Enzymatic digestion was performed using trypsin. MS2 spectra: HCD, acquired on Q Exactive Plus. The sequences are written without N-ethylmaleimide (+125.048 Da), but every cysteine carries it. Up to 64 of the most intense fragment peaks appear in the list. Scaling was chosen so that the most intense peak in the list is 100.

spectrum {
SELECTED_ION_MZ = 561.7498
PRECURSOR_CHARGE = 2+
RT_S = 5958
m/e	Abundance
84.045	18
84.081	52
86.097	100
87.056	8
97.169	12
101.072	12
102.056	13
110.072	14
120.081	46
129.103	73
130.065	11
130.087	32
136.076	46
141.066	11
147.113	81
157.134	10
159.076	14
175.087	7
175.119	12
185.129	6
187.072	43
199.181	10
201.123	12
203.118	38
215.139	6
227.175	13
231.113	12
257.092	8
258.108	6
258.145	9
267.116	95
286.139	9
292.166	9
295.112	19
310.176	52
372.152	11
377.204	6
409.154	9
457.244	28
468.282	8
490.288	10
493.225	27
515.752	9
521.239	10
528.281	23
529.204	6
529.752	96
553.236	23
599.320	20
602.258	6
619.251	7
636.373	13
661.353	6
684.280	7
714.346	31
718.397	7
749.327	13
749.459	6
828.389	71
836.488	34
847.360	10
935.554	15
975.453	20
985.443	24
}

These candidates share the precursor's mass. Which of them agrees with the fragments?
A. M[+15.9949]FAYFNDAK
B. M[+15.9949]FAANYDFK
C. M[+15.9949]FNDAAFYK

C

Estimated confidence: 99%
Identified fragments:
y_1	147.11
y_2	310.18
y_3	457.24
y_4	528.28
y_5	599.32
y_6	714.35
y_7	828.39
y_8	975.45
b_2	295.11
b_3	409.15
y_1-H2O	129.10
y_1-NH3	130.09
y_2-H2O	292.17
b_2-CH4SO	231.11
b_6-CH4SO	602.26
b_7-CH4SO	749.33
a_2	267.12
precursor-CH4SO(2+)	529.75
precursor-NH3(2+)	553.24
int DA-CO	159.08
int DA	187.07
int DAA	258.11
int NDAA	372.15
Imm-K-NH3	84.08
Imm-N	87.06
Imm-F	120.08
Imm-Y	136.08